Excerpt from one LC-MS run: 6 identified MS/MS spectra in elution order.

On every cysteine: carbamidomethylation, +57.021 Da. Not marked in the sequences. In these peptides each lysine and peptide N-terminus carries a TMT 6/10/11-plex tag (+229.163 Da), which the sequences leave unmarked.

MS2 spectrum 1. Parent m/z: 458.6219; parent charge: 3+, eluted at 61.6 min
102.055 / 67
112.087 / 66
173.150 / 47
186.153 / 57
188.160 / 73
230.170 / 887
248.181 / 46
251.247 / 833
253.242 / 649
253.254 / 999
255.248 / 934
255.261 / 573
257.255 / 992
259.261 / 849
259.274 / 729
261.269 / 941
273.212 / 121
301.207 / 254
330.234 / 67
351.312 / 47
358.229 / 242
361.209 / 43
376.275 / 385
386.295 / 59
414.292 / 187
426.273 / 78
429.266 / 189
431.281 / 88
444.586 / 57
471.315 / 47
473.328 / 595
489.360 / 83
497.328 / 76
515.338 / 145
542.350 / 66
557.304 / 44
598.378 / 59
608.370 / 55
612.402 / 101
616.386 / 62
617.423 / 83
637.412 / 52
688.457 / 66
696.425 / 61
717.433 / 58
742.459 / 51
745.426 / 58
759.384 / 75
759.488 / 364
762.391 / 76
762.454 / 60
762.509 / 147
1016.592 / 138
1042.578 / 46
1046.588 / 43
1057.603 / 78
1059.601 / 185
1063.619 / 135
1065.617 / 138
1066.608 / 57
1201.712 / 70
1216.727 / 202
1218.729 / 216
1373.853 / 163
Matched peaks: 376.275 y1 +K, 473.328 y2 +P, 301.207 b1 +A, 414.292 b2 +L, 515.338 b3 +T, 616.386 b4 +T, 745.426 b5 +E, 612.402 y3-NH3, 497.328 b3-H2O, 598.378 b4-H2O, 273.212 a1, 386.295 a2, 717.433 a5, 1373.853 precursor, 102.055 immonium E, 112.087 immonium R-NH3, 230.170 tag ion
Peptide call: ALTTERPK (very likely, 90%)
Modified residues: only the fixed ones; Formula: C55[13C]8H110N14[15N]2O17; Precursor error: -0.4 ppm; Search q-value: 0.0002; Order not shown by the fragments: none

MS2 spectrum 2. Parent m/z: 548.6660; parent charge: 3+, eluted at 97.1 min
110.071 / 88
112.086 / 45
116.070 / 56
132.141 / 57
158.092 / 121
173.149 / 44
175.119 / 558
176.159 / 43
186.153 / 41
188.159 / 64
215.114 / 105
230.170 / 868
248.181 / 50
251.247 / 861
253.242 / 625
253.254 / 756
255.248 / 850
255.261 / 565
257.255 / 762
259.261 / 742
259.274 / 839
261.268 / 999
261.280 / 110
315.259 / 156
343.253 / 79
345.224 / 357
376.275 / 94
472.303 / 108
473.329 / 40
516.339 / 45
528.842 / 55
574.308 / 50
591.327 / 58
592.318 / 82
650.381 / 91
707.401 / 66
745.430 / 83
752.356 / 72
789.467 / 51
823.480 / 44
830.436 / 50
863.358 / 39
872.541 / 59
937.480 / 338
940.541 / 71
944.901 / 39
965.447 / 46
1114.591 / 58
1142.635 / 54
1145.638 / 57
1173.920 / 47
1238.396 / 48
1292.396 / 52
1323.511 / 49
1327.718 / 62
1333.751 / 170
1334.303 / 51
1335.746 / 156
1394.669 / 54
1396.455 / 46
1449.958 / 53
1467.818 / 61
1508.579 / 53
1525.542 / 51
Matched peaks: 175.119 y1 +R, 345.224 y3 +LG, 830.436 y7, 343.253 b1 +I, 472.303 b4++ +NKE, 528.842 b5++ +L, 650.381 b7++ +QD, 158.092 y1-NH3, 215.114 y2-NH3, 315.259 a1, 112.086 immonium R-NH3, 230.170 tag ion
Peptide call: INKELQDLGR (very likely, 90%)
Modified residues: only the fixed ones; Formula: C66[13C]8H128N18[15N]2O21; Precursor error: -0.6 ppm; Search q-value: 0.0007; Order not shown by the fragments: N2-K3, Q6-D7, L8-G9

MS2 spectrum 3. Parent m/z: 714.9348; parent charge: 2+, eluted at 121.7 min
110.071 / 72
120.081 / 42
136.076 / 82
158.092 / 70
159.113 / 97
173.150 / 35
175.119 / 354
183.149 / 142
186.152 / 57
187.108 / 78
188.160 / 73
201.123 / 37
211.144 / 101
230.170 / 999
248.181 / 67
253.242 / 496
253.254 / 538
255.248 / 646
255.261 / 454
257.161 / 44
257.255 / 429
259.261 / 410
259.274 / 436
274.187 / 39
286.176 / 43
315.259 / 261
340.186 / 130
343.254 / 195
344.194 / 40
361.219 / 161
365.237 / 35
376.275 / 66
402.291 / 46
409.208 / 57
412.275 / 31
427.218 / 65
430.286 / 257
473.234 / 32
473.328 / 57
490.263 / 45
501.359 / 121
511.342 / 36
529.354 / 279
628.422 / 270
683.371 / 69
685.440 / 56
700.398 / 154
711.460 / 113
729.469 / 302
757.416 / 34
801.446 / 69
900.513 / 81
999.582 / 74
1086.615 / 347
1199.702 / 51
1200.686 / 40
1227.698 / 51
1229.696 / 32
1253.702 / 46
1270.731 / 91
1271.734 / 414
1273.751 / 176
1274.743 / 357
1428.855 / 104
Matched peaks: 175.119 y1 +R, 274.187 y2 +V, 361.219 y3 +S, 490.263 y4 +E, 700.398 y6 +PI, 801.446 y7 +T, 900.513 y8 +V, 999.582 y9 +V, 1086.615 y10 +S, 343.254 b1 +I, 430.286 b2 +S, 529.354 b3 +V, 628.422 b4 +V, 729.469 b5 +T, 158.092 y1-NH3, 257.161 y2-NH3, 344.194 y3-NH3, 473.234 y4-NH3, 683.371 y6-NH3, 412.275 b2-H2O, 511.342 b3-H2O, 711.460 b5-H2O, 315.259 a1, 402.291 a2, 501.359 a3, 1428.855 precursor, 286.176 int. SVV, 340.186 int. PIE, 427.218 int. PIES, 230.170 tag ion
Peptide call: ISVVTPIESVR (near certain, 99%)
Modified residues: only the fixed ones; Formula: C61[13C]4H114N15[15N]O19; Precursor error: -0.0 ppm; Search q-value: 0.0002; Order not shown by the fragments: P6-I7

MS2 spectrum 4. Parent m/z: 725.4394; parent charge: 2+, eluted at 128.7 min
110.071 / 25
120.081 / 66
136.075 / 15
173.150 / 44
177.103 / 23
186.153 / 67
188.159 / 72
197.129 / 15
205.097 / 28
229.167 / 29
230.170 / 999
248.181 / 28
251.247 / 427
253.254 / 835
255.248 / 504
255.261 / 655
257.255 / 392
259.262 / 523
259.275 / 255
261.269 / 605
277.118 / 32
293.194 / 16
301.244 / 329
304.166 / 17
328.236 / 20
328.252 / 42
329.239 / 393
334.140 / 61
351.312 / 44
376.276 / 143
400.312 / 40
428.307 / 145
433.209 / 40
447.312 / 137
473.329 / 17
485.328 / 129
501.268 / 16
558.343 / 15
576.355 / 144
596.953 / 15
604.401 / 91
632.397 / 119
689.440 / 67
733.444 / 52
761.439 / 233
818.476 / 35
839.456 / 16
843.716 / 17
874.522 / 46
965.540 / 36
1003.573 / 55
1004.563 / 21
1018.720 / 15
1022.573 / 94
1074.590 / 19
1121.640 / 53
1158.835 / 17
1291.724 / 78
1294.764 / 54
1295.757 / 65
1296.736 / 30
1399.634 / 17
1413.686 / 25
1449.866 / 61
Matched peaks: 376.276 y1 +K, 447.312 y2 +A, 576.355 y3 +E, 689.440 y4 +I, 818.476 y5 +E, 1022.573 y7 +GF, 1121.640 y8 +V, 329.239 b1 +V, 428.307 b2 +V, 485.328 b3 +G, 632.397 b4 +F, 761.439 b5 +E, 874.522 b6 +I, 1003.573 b7 +E, 558.343 y3-H2O, 1004.563 y7-H2O, 301.244 a1, 400.312 a2, 604.401 a4, 733.444 a5, 1449.866 precursor, 304.166 int. VGF, 334.140 int. GFE, 433.209 int. VGFE, 120.081 immonium F, 230.170 tag ion
Peptide call: VVGFEIEAK (near certain, 99%)
Modified residues: only the fixed ones; Formula: C62[13C]8H114N12[15N]2O18; Precursor error: -0.1 ppm; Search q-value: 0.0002; Order not shown by the fragments: none

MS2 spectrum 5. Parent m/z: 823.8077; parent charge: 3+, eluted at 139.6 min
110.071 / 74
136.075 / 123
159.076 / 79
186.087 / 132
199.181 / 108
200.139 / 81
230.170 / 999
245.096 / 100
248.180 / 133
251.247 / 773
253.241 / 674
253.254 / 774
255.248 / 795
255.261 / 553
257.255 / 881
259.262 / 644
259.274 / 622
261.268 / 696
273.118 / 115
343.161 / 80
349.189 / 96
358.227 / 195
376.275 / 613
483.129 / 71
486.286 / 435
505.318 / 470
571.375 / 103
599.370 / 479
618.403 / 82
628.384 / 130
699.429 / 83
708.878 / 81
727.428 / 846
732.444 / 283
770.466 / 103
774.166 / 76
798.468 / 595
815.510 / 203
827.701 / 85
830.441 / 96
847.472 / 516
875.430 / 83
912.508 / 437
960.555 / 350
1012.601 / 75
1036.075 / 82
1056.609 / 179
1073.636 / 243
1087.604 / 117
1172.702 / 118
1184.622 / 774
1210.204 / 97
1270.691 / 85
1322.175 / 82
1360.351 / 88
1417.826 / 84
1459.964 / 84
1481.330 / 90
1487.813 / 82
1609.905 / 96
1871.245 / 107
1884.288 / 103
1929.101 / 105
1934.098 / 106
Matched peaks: 376.275 y1 +K, 505.318 y2 +E, 618.403 y3 +I, 732.444 y4 +N, 847.472 y5 +D, 960.555 y6 +I, 1073.636 y7 +L, 1172.702 y8 +V, 358.227 b1 +Q, 486.286 b2 +Q, 599.370 b3 +L, 727.428 b4 +Q, 798.468 b5 +A, 912.508 b6 +N, 1184.622 b9 +TGN, 830.441 y5-NH3, 571.375 a3, 770.466 a5, 273.118 int. NTG, 343.161 int. IDN, 230.170 tag ion
Peptide call: QQLQANTGNIVLIDNIEK (near certain, 99%)
Modified residues: only the fixed ones; Formula: C102[13C]8H187N27[15N]2O34; Precursor error: +0.3 ppm; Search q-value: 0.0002; Order not shown by the fragments: T7-N9

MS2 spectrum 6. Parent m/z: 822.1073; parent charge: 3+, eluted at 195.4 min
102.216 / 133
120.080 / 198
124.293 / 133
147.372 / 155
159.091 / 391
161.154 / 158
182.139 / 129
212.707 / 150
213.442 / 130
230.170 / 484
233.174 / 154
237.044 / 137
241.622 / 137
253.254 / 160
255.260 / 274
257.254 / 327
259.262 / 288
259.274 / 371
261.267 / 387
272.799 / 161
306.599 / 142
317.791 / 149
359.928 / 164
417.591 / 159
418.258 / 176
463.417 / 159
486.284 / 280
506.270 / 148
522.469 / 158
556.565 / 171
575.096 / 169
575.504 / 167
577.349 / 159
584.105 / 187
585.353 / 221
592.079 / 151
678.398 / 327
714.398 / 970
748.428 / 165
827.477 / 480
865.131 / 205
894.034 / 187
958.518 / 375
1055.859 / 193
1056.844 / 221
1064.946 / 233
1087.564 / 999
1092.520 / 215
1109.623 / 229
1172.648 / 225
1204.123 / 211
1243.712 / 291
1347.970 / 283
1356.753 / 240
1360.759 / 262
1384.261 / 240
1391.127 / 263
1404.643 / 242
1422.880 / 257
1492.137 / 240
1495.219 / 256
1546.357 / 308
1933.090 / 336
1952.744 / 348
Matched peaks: 577.349 y3 +SNK, 678.398 y4 +T, 486.284 b2 +QQ, 585.353 b3 +V, 714.398 b4 +E, 827.477 b5 +L, 958.518 b6 +M, 1087.564 b7 +E, 159.091 immonium W, 230.170 tag ion
Peptide call: QQVELMELITGWETSNK (near certain, 99%)
Modified residues: only the fixed ones; Formula: C103[13C]8H180N24[15N]2O34S; Precursor error: -3.4 ppm; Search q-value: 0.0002; Order not shown by the fragments: Q1-Q2, L8-E13, S15-K17

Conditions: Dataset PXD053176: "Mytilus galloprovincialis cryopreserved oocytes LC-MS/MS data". Organism of origin: Mytilus galloprovincialis. Sample details: material: oocytes; multiplexed conditions: seawater control, DMSO 1.5 M, ethylene glycol 1.5 M, each cryoprotectant with flash freezing or monitored slow freezing; fraction: 5. Proteolysis: trypsin. Recorded on LTQ Orbitrap Elite.